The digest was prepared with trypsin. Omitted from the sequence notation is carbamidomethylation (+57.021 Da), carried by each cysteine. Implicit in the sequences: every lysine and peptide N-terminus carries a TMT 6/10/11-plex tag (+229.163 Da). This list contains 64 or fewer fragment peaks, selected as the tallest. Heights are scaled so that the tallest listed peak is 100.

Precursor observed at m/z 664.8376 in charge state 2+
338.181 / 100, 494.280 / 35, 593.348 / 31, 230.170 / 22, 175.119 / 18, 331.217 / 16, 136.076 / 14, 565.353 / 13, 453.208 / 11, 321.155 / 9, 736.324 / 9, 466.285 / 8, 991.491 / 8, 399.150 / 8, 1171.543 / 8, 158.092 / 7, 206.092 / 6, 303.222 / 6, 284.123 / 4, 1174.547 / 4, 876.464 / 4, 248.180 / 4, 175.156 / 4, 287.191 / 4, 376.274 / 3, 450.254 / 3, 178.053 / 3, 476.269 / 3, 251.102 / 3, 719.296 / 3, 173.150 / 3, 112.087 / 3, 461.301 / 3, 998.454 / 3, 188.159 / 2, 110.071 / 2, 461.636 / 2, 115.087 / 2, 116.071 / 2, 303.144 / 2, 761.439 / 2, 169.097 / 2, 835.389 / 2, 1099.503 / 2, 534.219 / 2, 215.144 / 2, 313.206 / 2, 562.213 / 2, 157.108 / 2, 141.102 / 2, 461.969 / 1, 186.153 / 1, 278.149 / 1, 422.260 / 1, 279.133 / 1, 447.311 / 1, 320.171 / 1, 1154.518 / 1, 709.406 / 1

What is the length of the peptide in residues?
9 amino acid residues.

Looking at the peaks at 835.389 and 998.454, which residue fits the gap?
Peak-to-peak difference 163.065; matches tyrosine (Y), residue mass 163.063.

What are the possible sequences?
- TYVPADDYR [confident, 99%]

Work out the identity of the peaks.
175.119,y1
338.181,y2
453.208,y3
736.324,y6
835.389,y7
998.454,y8
331.217,b1
494.280,b2
593.348,b3
761.439,b5
876.464,b6
991.491,b7
157.108,y1-18
158.092,y1-17
320.171,y2-18
321.155,y2-17
719.296,y6-17
476.269,b2-18
303.222,a1
466.285,a2
565.353,a3
141.102,internal PA-28
169.097,internal PA
284.123,internal PAD
399.150,internal PADD
562.213,internal PADDY
112.087,imm. R-17
136.076,imm. Y
230.170,whole tag

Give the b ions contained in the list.
b1, b2, b3, b5, b6 and b7.

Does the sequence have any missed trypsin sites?
Count: 0.

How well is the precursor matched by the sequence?
m/z calculated: 664.8378. Resulting error: -0.4 ppm.